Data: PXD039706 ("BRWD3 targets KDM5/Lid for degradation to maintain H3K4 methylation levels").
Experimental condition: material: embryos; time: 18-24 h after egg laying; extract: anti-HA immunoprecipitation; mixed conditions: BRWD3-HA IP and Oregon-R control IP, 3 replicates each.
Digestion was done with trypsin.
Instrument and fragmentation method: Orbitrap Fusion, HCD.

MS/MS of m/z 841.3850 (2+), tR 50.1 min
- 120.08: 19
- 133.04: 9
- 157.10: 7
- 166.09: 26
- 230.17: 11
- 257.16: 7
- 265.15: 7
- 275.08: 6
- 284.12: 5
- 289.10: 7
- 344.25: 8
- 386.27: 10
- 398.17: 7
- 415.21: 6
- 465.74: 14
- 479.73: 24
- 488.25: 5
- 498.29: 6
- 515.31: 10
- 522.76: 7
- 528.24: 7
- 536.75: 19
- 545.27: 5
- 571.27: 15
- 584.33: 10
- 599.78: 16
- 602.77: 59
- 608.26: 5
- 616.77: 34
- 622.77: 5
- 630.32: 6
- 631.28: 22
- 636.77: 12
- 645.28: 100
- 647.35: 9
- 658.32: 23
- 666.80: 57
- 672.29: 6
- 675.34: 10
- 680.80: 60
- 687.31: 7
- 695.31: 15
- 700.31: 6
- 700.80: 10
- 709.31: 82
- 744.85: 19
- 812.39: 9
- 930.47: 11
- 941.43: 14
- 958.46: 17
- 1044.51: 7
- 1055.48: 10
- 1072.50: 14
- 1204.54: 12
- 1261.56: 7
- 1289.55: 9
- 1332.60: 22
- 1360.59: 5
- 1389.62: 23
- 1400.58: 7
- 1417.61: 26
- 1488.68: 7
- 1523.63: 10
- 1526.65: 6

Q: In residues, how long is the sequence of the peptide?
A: 13 amino acid residues.

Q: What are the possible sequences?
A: (tmt)-REC(cam)PGENC(cam)GAGVF
How sure: 99%
Lower-ranked matches: -

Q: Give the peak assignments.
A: 645.28: b9++ | 709.31: b11++ | 680.80: b10++ | 616.77: b8++ | 1417.61: b11+ | 166.09: y1+ | 479.73: b6++ | 1389.62: a11+ | 658.32: b3-NH3+ | 1332.60: a10+ | 120.08: immonium F | 536.75: b7++ | 958.46: b6+ | 1072.50: b7+ | 941.43: b6-NH3+ | 636.77: b9-NH3++ | 930.47: a6+ | 230.17: cleaved tag | 1055.48: b7-NH3+ | 386.27: b1+ | 515.31: b2+ | 700.80: b11-NH3++ | 675.34: b3+ | 647.35: a3+ | 1289.55: b9+ | 133.04: immonium C(cam) | 812.39: b5-NH3+ | 398.17: int(PGEN) | 157.10: int(GV) | 1044.51: a7+ | 289.10: int(C(cam)GA) | 265.15: y2+ | 1400.58: b11-NH3+ | 528.24: b7-NH3++ | 1261.56: a9+ | 672.29: b10-NH3++ | 275.08: int(NC(cam)) | 498.29: b2-NH3+ | 700.31: b11-H2O++ | 284.12: int(PGE) | 1360.59: b10+ | 608.26: b8-NH3++

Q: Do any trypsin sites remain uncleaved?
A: 1, namely after R1.

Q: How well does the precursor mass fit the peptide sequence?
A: The m/z should be 841.3848 in theory, so the error is +0.2 ppm.

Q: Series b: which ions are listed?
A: b1, b2, b3, b6, b7, b8, b9, b10 and b11.

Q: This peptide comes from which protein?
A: Ubiquitin-ribosomal protein eS31 fusion protein (RpS27A, P15357), residues 119 to 131.